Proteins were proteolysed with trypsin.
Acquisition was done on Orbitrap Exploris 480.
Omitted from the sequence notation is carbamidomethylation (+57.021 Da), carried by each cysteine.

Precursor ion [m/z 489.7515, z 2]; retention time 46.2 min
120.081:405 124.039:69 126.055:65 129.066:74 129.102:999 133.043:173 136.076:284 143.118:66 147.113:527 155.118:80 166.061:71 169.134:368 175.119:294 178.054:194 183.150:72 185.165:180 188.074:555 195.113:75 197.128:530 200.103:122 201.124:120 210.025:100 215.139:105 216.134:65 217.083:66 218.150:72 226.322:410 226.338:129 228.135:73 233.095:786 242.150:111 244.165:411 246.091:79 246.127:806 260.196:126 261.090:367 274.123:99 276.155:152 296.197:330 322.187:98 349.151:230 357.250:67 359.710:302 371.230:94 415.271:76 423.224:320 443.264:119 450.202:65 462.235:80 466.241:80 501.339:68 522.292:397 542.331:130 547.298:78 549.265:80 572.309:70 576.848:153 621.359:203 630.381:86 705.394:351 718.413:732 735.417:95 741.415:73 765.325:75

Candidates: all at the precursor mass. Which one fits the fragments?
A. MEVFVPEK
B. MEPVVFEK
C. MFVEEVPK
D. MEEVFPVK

MEPVVFEK, labeled B. b and y ions with a match: 5 for A, 8 for B, 2 for C and 4 for D.

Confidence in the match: 99%
Fragment ions: y1 (147.113); y2 (276.155); y3 (423.224); y4 (522.292); y5 (621.359); y6 (718.413); y6 2+ (359.710); b2 (261.090); y1-H2O (129.102); a2 (233.095); int. PVV (296.197); int. PVVF (443.264); int. PVVFE (572.309); imm F (120.081)